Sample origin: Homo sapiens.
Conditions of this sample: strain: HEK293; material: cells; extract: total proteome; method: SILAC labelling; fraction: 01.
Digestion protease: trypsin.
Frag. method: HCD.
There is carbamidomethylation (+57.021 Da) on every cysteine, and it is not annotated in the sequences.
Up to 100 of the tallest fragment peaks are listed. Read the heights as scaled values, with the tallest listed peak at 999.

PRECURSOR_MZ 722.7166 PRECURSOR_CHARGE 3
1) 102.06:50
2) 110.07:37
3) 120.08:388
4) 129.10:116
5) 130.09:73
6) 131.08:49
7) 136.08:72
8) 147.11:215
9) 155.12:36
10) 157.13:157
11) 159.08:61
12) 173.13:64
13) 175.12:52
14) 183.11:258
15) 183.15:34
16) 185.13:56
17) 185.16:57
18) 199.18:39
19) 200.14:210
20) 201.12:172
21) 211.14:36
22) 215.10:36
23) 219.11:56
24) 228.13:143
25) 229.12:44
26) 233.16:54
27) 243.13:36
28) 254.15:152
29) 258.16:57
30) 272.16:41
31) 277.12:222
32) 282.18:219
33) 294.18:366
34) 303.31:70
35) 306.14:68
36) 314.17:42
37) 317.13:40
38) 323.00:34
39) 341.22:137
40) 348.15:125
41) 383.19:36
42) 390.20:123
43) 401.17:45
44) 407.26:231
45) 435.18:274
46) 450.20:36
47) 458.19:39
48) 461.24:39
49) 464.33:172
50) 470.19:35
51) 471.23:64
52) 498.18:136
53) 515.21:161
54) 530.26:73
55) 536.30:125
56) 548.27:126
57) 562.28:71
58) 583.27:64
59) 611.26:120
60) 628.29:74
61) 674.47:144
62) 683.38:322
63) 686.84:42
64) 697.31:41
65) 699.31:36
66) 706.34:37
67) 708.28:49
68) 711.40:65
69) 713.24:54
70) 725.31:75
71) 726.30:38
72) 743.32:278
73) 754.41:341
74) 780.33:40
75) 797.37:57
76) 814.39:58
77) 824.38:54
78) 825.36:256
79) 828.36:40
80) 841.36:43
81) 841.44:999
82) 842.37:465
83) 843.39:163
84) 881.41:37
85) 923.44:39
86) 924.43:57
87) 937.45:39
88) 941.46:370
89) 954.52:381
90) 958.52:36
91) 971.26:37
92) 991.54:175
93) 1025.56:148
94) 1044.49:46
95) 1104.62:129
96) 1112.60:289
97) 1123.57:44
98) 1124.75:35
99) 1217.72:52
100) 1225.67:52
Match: LGDDNIDVVLSAISAFEIFK
Confidence in the match: confident
Chemical formula: C99H156N22O32; Theoretical neutral mass: 2165.1256 Da; Matched intensity: 70%; Protein's organism: Homo sapiens
Fragment matches: {"E immonium": 102.06, "F immonium": 120.08, "y1-18": 129.10, "y1-17": 130.09, "int. SA-28": 131.08, "y1": 147.11, "int. AI-28": 157.13, "int. SA": 159.08, "int. LS-28": 173.13, "int. LS-18": 183.11, "int. AI": 185.13, "int. NI-28": 200.14, "int. LS": 201.12, "int. DV": 215.10, "int. AF": 219.11, "int. NI": 228.13, "int. ID": 229.12, "int. EI": 243.13, "int. LSA-18": 254.15, "int. LSA": 272.16, "int. FE": 277.12, "y2": 294.18, "int. SAF": 306.14, "int. DVV": 314.17, "int. AFE": 348.15, "int. FEI": 390.20, "b4": 401.17, "y3": 407.26, "int. SAFE": 435.18, "int. DDNI": 458.19, "int. AFEI": 461.24, "b5-17": 498.18, "b5": 515.21, "y4": 536.30, "b6-17": 611.26, "b6": 628.29, "y5": 683.38, "b7-18": 725.31, "b7-17": 726.30, "b7": 743.32, "y6": 754.41, "b8-18": 824.38, "b8-17": 825.36, "y7": 841.44, "b9-18": 923.44, "b9-17": 924.43, "b9": 941.46, "y8": 954.52, "y9": 1025.56, "y10": 1112.60, "b11-18": 1123.57, "y11": 1225.67}